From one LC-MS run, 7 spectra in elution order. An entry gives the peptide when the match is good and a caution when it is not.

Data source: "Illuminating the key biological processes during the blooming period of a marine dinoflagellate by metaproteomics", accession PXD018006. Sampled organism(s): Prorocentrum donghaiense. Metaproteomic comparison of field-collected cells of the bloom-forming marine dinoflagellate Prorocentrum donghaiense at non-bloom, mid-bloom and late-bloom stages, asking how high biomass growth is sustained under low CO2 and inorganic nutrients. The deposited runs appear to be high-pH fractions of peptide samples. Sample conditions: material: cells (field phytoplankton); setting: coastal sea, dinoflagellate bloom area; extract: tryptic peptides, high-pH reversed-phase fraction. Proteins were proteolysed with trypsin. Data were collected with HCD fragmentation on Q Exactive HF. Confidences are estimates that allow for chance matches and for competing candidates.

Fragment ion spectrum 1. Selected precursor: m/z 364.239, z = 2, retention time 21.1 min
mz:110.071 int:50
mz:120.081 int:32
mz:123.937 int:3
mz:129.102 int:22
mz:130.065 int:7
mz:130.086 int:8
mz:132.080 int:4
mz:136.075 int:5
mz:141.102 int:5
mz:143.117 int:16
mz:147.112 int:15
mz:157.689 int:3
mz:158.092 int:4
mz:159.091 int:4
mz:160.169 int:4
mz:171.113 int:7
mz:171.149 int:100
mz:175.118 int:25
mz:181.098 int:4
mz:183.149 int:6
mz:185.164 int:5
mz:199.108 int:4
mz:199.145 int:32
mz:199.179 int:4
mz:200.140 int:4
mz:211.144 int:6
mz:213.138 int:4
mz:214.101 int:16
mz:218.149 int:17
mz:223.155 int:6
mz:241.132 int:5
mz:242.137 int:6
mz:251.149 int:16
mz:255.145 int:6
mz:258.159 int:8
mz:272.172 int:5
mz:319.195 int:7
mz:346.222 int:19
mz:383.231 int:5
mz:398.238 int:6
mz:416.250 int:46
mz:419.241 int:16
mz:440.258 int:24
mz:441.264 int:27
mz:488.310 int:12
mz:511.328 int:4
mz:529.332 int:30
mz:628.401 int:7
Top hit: VVLPTAK (secure)
Peak assignments: {"129.102": "y1-H2O", "130.086": "y1-NH3", "147.112": "y1", "171.113": "int. PT-CO", "171.149": "a2", "181.098": "int. PT-H2O", "183.149": "int. LP-CO", "199.108": "int. PT", "199.145": "b2", "200.140": "y2-H2O", "211.144": "int. LP", "218.149": "y2", "319.195": "y3", "398.238": "y4-H2O", "416.250": "y4", "511.328": "y5-H2O", "529.332": "y5", "628.401": "y6"}

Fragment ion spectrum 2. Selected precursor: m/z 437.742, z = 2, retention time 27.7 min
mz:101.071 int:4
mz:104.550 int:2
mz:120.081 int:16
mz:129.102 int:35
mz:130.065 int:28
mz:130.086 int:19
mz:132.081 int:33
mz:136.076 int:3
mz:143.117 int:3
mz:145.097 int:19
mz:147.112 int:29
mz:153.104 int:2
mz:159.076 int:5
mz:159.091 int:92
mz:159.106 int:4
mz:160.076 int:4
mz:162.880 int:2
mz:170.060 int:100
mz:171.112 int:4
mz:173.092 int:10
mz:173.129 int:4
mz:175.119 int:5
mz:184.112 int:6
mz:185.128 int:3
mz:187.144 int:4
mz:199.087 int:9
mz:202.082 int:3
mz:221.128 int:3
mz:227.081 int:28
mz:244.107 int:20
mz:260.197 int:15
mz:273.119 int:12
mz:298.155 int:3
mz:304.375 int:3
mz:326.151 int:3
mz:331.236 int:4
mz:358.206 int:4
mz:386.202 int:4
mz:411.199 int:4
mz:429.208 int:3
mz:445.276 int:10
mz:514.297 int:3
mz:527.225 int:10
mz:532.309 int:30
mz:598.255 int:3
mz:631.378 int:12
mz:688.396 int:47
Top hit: WGVSGGALK (secure)
Peak assignments: {"129.102": "y1-H2O", "130.086": "y1-NH3", "147.112": "y1", "159.091": "imm(W)", "185.128": "int. AL", "202.082": "int. SGG", "244.107": "b2", "260.197": "y2", "273.119": "int. SGGA", "331.236": "y3", "445.276": "y5", "514.297": "y6-H2O", "532.309": "y6", "631.378": "y7", "688.396": "y8"}

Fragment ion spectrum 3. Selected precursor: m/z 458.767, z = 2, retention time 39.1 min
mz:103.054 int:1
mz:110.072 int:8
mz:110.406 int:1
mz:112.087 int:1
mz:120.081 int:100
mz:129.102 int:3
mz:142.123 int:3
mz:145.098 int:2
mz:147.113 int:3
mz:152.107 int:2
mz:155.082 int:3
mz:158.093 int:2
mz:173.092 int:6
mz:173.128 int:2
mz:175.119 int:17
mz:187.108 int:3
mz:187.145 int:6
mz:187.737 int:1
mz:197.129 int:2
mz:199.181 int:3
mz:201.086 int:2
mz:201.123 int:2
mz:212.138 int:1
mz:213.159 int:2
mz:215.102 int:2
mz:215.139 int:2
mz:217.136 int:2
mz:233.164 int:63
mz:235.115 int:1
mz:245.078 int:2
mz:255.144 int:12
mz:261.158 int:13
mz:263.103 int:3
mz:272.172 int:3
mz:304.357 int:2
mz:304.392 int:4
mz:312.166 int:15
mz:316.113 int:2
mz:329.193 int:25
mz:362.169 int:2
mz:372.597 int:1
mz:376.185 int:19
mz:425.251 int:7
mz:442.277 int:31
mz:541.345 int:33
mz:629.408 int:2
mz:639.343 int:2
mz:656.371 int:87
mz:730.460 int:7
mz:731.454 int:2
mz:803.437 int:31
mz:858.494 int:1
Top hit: no reliable match

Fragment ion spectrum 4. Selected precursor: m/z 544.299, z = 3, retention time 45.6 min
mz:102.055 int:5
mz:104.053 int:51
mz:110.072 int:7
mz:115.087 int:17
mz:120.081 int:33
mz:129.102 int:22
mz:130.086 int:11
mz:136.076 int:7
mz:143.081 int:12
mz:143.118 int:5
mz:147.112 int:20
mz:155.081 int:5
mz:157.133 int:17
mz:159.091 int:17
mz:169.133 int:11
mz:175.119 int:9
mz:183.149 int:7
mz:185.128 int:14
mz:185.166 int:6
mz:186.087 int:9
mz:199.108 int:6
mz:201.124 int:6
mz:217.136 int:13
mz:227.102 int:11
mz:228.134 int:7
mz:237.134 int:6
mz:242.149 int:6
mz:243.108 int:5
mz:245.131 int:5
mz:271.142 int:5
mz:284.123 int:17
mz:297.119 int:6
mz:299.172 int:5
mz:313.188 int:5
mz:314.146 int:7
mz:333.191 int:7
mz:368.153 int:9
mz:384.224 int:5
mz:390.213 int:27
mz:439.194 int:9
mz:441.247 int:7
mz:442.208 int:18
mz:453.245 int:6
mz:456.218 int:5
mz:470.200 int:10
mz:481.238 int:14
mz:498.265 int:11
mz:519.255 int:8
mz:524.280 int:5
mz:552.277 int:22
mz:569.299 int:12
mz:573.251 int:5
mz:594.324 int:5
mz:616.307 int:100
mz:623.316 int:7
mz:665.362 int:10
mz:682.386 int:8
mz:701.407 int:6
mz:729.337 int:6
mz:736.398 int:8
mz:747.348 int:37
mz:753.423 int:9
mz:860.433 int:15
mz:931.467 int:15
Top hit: no reliable match

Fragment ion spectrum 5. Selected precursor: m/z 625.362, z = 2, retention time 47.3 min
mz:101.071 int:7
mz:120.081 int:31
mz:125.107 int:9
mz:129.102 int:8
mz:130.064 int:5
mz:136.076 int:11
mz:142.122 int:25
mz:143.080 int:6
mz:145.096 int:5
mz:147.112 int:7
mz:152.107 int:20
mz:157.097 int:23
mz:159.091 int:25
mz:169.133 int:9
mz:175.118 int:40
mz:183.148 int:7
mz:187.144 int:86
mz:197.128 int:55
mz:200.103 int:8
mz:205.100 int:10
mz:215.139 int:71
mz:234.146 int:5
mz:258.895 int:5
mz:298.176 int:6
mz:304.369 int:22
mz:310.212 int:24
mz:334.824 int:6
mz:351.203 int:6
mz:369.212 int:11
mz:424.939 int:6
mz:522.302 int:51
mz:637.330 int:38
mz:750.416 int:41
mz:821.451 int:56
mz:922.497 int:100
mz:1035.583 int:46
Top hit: LTITALDYLAR (secure)
Peak assignments: {"136.076": "imm(Y)", "175.118": "y1", "187.144": "a2", "197.128": "b2-H2O", "215.139": "b2", "310.212": "b3-H2O", "522.302": "y4", "637.330": "y5", "750.416": "y6", "821.451": "y7", "922.497": "y8", "1035.583": "y9"}

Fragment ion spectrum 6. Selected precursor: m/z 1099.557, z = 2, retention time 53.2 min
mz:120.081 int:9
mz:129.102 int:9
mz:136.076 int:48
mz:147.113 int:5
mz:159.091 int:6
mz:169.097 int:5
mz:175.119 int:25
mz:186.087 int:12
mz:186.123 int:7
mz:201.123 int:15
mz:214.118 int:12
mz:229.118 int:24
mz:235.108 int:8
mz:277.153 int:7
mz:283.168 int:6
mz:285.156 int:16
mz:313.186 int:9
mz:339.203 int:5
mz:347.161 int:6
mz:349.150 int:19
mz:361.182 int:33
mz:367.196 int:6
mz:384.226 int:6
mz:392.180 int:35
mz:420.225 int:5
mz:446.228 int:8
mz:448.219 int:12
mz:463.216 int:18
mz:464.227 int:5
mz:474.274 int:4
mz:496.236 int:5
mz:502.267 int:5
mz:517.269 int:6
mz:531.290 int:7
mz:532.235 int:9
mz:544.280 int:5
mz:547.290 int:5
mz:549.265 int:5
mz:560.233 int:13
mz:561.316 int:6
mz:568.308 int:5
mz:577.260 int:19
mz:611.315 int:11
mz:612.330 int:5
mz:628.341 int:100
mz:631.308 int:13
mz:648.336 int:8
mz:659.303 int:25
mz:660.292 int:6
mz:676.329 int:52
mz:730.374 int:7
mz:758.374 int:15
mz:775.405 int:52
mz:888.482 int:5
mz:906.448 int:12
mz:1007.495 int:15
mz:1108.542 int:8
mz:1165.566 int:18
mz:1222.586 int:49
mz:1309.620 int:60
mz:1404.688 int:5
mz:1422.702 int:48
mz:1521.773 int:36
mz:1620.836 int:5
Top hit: not identified

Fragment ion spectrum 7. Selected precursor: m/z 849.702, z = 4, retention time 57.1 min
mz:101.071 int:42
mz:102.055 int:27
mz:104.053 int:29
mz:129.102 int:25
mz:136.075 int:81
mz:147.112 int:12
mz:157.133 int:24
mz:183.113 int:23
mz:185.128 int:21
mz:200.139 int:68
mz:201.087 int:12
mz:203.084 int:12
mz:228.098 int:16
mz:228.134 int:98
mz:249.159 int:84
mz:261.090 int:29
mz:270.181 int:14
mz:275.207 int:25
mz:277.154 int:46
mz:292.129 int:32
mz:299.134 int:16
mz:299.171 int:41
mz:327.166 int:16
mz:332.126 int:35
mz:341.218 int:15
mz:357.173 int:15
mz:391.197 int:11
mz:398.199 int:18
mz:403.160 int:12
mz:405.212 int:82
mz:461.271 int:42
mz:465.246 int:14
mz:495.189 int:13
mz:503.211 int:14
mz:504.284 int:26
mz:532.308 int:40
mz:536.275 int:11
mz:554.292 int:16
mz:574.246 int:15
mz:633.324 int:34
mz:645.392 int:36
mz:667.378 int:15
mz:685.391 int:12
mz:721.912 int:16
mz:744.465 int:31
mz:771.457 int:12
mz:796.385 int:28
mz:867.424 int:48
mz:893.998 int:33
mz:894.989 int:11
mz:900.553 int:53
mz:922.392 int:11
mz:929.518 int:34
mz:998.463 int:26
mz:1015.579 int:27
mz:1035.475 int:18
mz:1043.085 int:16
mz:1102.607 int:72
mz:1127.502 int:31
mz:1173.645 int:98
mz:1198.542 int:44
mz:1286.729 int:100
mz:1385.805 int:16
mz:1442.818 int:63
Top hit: LYQVEYAM(+15.99)EAINLAGSTVGVLAADGVVLAGEKK (probable)
Peak assignments: {"101.071": "imm(Q)", "102.055": "imm(E)", "104.053": "imm(M)", "129.102": "y1-H2O", "136.075": "imm(Y)", "147.112": "y1", "249.159": "a2", "270.181": "int. GVL", "275.207": "y2", "277.154": "b2", "299.171": "int. AIN", "341.218": "int. INL", "391.197": "int. YQV", "405.212": "b3", "461.271": "y4", "504.284": "b4", "532.308": "y5", "633.324": "b5", "645.392": "y6", "744.465": "y7", "796.385": "b6", "867.424": "b7", "900.553": "y9", "1015.579": "y10"}